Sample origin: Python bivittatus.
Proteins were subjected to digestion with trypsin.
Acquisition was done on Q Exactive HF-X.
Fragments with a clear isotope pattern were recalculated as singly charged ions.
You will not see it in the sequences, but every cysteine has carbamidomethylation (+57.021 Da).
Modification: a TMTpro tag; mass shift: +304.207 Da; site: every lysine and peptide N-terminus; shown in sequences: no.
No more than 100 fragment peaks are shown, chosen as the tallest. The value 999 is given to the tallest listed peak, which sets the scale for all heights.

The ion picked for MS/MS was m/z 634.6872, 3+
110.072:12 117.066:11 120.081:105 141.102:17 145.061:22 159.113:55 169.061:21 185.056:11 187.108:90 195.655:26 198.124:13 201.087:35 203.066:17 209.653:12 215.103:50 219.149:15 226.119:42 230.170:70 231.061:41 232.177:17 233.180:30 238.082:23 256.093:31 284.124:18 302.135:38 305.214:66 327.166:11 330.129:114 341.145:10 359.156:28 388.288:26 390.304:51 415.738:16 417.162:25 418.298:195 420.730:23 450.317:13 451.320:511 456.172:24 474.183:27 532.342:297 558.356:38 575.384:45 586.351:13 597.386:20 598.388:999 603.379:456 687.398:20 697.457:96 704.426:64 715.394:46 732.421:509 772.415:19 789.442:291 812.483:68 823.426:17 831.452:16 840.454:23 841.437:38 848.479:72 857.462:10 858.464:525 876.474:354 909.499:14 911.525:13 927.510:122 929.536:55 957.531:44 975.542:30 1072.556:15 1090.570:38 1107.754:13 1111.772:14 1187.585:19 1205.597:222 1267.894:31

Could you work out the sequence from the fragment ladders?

Precursor at m/z 634.6872 and 3+, hence neutral mass 1901.040 Da.

With water plus a proton (19.018) as the starting point, the y ladder from the C-terminus reads:
y1 451.320: +432.302 = K(+304.21)
y2 598.388: +147.068 = F
y3 697.457: +99.069 = V
y4 812.483: +115.026 = D
y5 927.510: +115.027 = D
The last y ion falls 974.54 short of MH+, which corresponds to a gap (residues unknown)

For the b series, read from the N-terminus and start from a proton (1.007):
b1 418.298: +417.291 = L/I with the terminal +304.21
b2 532.342: +114.044 = N
b3 603.379: +71.037 = A
b4 732.421: +129.042 = E
b5 789.442: +57.021 = G
b6 876.474: +87.032 = S
b7 975.542: +99.068 = V
b8 1090.570: +115.028 = D
b9 1205.597: +115.027 = D
Interval from the last b ion to the full peptide (MH+ less H2O): 678.44 = a gap (residues unknown)

This spectrum was matched to INAEGSVDDVFK, which has a computed mass of 1901.039 Da. Caveat: nothing in these steps tells L from I.

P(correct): 99%
Explained peaks:
  117.066 internal-GS-28
  120.081 imm(F)
  145.061 internal-GS
  159.113 internal-SV-28
  187.108 internal-SV
  201.087 internal-AE
  203.066 internal-DD-28
  215.103 internal-VD
  231.061 internal-DD
  284.124 internal-SVD-18
  302.135 internal-SVD
  305.214 cleaved tag
  330.129 internal-VDD
  359.156 internal-GSVD
  390.304 a1
  417.162 internal-SVDD
  418.298 b1
  451.320 y1
  532.342 b2
  575.384 a3
  586.351 b3-17
  598.388 y2
  603.379 b3
  697.457 y3
  704.426 a4
  715.394 b4-17
  732.421 b4
  772.415 b5-17
  789.442 b5
  812.483 y4
  848.479 a6
  858.464 b6-18
  876.474 b6
  909.499 y5-18
  927.510 y5
  957.531 b7-18
  975.542 b7
  1072.556 b8-18
  1090.570 b8
  1187.585 b9-18
  1205.597 b9